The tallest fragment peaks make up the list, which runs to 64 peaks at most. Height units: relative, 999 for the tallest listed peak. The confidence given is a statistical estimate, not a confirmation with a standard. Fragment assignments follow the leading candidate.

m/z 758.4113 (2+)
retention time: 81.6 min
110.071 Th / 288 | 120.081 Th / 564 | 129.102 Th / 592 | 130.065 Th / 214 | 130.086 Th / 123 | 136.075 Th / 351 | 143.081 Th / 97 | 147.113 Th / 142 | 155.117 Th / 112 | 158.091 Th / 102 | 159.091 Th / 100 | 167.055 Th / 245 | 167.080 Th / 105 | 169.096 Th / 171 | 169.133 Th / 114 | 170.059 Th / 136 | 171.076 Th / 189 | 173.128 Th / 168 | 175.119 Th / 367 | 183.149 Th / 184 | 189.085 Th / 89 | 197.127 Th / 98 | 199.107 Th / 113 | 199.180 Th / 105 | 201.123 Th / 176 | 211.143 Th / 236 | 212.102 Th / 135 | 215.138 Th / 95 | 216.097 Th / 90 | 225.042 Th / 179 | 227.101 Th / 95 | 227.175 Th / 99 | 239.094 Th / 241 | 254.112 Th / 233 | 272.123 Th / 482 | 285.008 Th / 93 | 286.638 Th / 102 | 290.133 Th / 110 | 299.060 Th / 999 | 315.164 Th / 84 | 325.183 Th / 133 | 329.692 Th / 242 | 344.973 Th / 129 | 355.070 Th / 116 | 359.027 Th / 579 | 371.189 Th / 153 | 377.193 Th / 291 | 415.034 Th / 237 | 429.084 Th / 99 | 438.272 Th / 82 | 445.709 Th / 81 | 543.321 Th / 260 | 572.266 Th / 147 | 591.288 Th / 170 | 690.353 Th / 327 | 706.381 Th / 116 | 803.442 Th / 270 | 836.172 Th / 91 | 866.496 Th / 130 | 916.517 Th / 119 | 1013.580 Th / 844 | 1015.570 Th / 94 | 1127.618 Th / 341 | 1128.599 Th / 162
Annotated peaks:
mz,ion
175.119,y1 +R
377.193,y3 +AM
591.288,y5 +VD
690.353,y6 +V
803.442,y7 +L
916.517,y8 +L
1013.580,y9 +P
1127.618,y10 +N
189.085,b2 +TS
290.133,b3 +T
158.091,y1-NH3
171.076,b2-H2O
272.123,b3-H2O
371.189,b4-H2O
315.164,int TVN
325.183,int NPL
First choice: TSTVNPLLVVDAMR
Probability correct: 0.99
Could also be: none found
Modifications: none | Elemental formula: C65H114N18O21S | Precursor error: -3.0 ppm | Matched intensity: 30% | Backbone bonds with an ion: 10 of 13 | Source protein: L-2-hydroxyglutarate oxidase (NITMOv2_3317, A0A0K2GFH2) | Measured neutral mass: 1514.808 Da | Stretches of unproven order: T1-S2, V10-D11, A12-M13

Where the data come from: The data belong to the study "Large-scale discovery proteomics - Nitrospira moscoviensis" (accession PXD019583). The origin of the sample is Nitrospira moscoviensis. Recorded for this sample: run type: fraction series; strain: M-1; genome: NZ_CP011801.1; material: cells; medium: NOB mineral salts medium with nitrite; setting: membrane bioreactor, steady state; extract: soluble protein fraction, high pH reversed-phase fractionated; fraction: high pH fraction 6. The proteins had been digested by trypsin. Acquisition instrument: Q Exactive.